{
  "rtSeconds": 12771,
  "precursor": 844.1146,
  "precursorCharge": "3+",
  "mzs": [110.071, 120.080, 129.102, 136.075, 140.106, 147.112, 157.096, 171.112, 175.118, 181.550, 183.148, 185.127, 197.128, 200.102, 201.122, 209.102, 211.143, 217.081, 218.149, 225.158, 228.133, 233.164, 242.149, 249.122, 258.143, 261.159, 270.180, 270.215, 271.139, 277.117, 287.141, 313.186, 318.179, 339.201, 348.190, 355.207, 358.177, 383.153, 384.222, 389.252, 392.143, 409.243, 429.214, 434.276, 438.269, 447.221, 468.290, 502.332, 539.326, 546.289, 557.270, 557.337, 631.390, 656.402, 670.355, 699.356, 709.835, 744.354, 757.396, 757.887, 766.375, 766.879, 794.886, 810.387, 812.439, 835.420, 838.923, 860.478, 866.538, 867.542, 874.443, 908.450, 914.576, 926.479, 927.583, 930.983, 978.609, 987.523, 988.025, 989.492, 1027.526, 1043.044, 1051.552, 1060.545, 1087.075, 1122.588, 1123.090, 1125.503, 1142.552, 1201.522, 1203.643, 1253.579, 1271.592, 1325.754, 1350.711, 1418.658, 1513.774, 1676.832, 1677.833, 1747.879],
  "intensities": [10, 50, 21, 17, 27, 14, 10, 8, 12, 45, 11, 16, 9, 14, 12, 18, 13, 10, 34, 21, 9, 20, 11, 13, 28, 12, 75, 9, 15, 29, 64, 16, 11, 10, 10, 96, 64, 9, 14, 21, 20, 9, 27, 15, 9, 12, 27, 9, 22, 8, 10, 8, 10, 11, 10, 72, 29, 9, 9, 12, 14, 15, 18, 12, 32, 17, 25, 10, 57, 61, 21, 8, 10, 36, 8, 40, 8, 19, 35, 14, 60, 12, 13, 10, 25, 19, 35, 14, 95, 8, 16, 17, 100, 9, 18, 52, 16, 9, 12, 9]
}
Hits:
- (ac)-MIAAQLLAYYFTELKDDQVKK [99%]
Mods: acetylation on the N-terminus
Elemental formula: C117H184N26O34S
Intensity explained: 30%
Bonds covered: 13 of 20
Measured neutral mass: 2529.322 Da
Stretches of unproven order: M1-I2, T12-L14, K15-D17, Q18-K20
Fragment matches: imm. F 120.080; y1-H2O 129.102; imm. Y 136.075; y1 147.112; int. AAQ 271.139; b2 287.141; int. AQL 313.186; int. LAY 348.190; b3 358.177; int. IAAQ 384.222; b4 429.214; y4 502.332; b5 557.270; b6 670.355; y12²⁺ 757.396; y13²⁺ 838.923; y7 860.478; y14²⁺ 874.443; y15²⁺ 930.983; y16²⁺ 987.523; y16²⁺ iso1 988.025; y17-NH3²⁺ 1043.044; y17²⁺ 1051.552; y18²⁺ 1087.075; y19²⁺ 1122.588; y19²⁺ iso1 1123.090; y10 1203.643; y11 1350.711; y12 1513.774; y13 1676.832; y13 iso1 1677.833; y14 1747.879

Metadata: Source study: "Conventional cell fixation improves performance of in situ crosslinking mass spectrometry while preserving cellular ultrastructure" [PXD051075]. Species in the dataset: Escherichia coli and Homo sapiens. Sample details: strain: A549; material: cells; treatment: 4% formaldehyde fixation; dose: 1 mM labeling reagent; time: 30 min labeling; medium: Ham's F-12K with 10% FBS. Protease used: trypsin. These are HCD spectra acquired on Orbitrap Eclipse.